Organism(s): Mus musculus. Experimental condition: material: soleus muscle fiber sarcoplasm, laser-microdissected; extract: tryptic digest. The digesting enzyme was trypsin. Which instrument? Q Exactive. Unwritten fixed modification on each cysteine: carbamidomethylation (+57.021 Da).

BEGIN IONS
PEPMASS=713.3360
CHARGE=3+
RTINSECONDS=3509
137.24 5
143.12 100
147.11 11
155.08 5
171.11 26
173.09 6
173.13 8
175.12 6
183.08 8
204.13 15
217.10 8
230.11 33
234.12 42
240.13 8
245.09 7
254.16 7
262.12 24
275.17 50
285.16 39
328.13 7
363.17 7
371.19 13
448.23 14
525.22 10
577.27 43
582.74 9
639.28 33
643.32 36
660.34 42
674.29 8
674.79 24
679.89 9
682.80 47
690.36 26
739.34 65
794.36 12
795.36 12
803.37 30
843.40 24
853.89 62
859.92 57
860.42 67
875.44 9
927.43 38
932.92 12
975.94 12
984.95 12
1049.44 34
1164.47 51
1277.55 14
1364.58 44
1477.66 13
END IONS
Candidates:
* GINFTQLSIDNCDRNDAGK	firm
Modifications: only the fixed ones | Formula: C87H140N28O33S | Monoisotopic mass: 2136.9858 Da | Protein: Titin (Ttn, A2ASS6) | Location: 25863-25881 | Protein's organism: Mus musculus | Neutral mass: 2136.986 Da | Order not shown by the fragments: G1-I2, N11-D13, R14-D16
Ion assignments: [(143.12, "a2"), (147.11, "y1"), (171.11, "b2"), (204.13, "y2"), (230.11, "internal TQ"), (234.12, "internal NF-CO"), (262.12, "internal NF"), (275.17, "y3"), (285.16, "b3"), (363.17, "internal NFT"), (525.22, "y9++"), (582.74, "y10++"), (639.28, "y11++"), (643.32, "b6-H2O"), (660.34, "y6"), (674.29, "y12-NH3++"), (682.80, "y12++"), (739.34, "y13++"), (794.36, "y14-H2O++"), (803.37, "y14++"), (853.89, "y15++"), (927.43, "y16++"), (975.94, "y17-NH3++"), (1049.44, "y9"), (1164.47, "y10"), (1277.55, "y11"), (1364.58, "y12"), (1477.66, "y13")]